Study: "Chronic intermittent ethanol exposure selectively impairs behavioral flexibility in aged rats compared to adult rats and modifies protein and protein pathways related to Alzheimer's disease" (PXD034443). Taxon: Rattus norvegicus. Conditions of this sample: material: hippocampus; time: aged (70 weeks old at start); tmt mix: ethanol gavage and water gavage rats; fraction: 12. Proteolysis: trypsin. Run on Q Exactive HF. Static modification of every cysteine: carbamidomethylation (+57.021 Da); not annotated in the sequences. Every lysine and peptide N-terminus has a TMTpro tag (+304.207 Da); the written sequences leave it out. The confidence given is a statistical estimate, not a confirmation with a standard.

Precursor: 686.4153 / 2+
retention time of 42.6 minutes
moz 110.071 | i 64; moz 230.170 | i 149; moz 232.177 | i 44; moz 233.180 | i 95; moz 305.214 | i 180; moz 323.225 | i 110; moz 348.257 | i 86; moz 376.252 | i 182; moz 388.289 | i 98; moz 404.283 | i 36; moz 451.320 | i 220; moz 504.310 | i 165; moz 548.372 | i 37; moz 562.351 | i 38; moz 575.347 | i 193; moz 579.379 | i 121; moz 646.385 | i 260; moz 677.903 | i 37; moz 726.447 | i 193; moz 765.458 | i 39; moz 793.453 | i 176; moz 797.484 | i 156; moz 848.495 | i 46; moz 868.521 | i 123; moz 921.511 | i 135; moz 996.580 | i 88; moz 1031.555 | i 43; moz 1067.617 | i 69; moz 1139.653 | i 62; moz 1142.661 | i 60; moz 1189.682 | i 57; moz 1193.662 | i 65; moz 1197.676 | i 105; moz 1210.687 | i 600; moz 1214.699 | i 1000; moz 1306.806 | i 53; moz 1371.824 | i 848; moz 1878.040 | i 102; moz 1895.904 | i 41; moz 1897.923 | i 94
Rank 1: AQAAFQK, confident
PTMs: only the fixed ones; Precursor error: -0.5 ppm; Intensity explained: 52%; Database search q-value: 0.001; Peptide ends: one end was not made by the enzyme
Explained peaks: 451.320 = y(1)+ | 579.379 = y(2)+ | 726.447 = y(3)+ | 797.484 = y(4)+ | 868.521 = y(5)+ | 996.580 = y(6)+ | 376.252 = b(1)+ | 504.310 = b(2)+ | 575.347 = b(3)+ | 646.385 = b(4)+ | 793.453 = b(5)+ | 921.511 = b(6)+ | 562.351 = y(2)-NH3+ | 348.257 = a(1)+ | 765.458 = a(5)+ | 677.903 = precursor-NH3++ | 1371.824 = precursor+ | 305.214 = tag ion